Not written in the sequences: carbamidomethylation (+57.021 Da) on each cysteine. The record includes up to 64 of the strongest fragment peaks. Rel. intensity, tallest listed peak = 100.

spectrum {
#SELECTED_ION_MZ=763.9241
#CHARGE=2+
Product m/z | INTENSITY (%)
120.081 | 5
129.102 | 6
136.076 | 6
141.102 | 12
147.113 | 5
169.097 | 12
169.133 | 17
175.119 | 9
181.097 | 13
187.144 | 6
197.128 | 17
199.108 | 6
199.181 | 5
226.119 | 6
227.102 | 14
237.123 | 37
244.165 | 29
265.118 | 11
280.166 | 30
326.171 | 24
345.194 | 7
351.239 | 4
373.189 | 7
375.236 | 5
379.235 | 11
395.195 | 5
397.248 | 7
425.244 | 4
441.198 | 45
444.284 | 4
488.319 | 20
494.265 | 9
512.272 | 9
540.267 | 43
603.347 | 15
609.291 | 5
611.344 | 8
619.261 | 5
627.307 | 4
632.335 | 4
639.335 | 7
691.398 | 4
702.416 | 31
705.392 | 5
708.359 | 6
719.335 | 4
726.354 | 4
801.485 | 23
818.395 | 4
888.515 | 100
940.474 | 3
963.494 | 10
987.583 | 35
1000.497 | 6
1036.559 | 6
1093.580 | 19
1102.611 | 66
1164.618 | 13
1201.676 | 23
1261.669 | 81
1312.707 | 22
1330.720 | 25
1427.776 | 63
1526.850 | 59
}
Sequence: VPT(+27.99)VDVSVVDLTVR 90%
Modified residues: formylation on T3
Chemical formula: C67H115N17O23
Intensity explained: 64%
Neutral mass: 1525.834 Da
Residues the ladder does not order: T12-V13
Fragment assignments:
- 169.133: a2
- 175.119: y1
- 197.128: b2
- 199.108: internal-PT(+27.99)-CO
- 227.102: internal-PT(+27.99)
- 326.171: b3
- 375.236: y3
- 397.248: a4
- 425.244: b4
- 441.198: internal-PT(+27.99)VD
- 488.319: y4
- 512.272: a5
- 540.267: b5
- 603.347: y5
- 611.344: a6
- 639.335: b6
- 702.416: y6
- 705.392: y13-H2O 2+
- 708.359: b7-H2O
- 801.485: y7
- 888.515: y8
- 987.583: y9
- 1102.611: y10
- 1201.676: y11
- 1312.707: y12-H2O
- 1330.720: y12
- 1427.776: y13
- 1526.850: parent

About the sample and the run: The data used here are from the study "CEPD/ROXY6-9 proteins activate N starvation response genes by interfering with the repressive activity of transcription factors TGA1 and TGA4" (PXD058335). Sampled organism(s): Arabidopsis thaliana. Roots labeled with 150 µM biotin for 1 h; streptavidin bead enrichment of biotinylated proteins, SDS-PAGE in-gel trypsin digest, C18 StageTip cleanup; nanoLC-MS/MS on Q Exactive HF, DDA top10 HCD. The enzyme used for digestion was trypsin. MS/MS acquired on Q Exactive HF. The software merged each recognised isotope cluster into one peak at charge 1.